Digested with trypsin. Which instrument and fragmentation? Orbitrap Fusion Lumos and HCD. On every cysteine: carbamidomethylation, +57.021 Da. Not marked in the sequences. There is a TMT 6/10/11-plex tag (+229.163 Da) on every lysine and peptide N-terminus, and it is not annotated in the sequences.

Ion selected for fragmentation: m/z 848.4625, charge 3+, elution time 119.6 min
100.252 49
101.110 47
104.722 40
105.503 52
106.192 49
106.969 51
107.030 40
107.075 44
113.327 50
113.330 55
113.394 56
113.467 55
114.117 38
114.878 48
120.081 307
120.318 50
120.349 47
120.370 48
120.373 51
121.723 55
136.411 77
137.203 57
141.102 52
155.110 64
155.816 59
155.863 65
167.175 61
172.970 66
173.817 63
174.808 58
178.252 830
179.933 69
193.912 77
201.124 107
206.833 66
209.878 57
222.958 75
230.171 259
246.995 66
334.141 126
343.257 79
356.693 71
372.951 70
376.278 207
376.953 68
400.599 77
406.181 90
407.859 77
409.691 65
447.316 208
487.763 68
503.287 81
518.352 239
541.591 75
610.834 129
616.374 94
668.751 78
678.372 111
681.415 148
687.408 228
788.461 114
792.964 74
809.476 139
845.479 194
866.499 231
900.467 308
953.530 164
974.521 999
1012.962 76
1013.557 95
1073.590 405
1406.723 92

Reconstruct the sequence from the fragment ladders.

Given a precursor m/z of 848.4625 and a charge of 3+, the neutral mass equals 2542.366 Da.

With water plus a proton (19.018) as the starting point, the y ladder from the C-terminus reads:
y1 376.278: +357.260 = K(+229.16)
y2 447.316: +71.038 = A
y3 518.352: +71.036 = A
y4 681.415: +163.063 = Y
y? 809.476: +128.061 = a mass that would fit Q, or A + G
y? 866.499: +57.023 = G
y? 953.530: +87.031 = S
Difference between MH+ and the last y ion: 1589.84 = a gap (residues unknown)

The b-ion series, read from the N-terminus, with a start of 1.007 (one proton):
b1 343.257: +342.250 = L/I with the terminal +229.16
b2 503.287: +160.030 = C(+57.02)
b3 616.374: +113.087 = L/I
b4 687.408: +71.034 = A
b5 788.461: +101.053 = T
b6 845.479: +57.018 = G
b7 974.521: +129.042 = E
b8 1073.590: +99.069 = V
b? 1406.723: +333.133 = a mass that would fit F + W, or M(+15.99) + W

Across the two ladders, b 1406.723 to the complement of y 953.530: 184.13 = a mass that would fit A + L/I

That gives LCLATGEV{333.133}{184.13}SG{128.061}YAAK; these steps do not settle the rest. L = Leu or Ile.

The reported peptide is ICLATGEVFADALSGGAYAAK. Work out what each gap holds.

- FAD: calculated 333.132, observed 333.133
- AL: calculated 184.121, observed 184.13
- GA: calculated 128.059, observed 128.061
The peptide's calculated mass is 2542.351 Da.

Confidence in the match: confident, 99%
Peak annotations: 974.521 (b7), 1073.590 (b8), 120.081 (imm F), 230.171 (intact tag), 518.352 (y3), 866.499 (y7), 687.408 (b4), 447.316 (y2), 376.278 (y1), 845.479 (b6), 953.530 (y8), 681.415 (y4), 809.476 (y6), 334.141 (int. FAD), 788.461 (b5), 201.124 (int. LS), 616.374 (b3), 1406.723 (b11), 503.287 (b2), 343.257 (b1)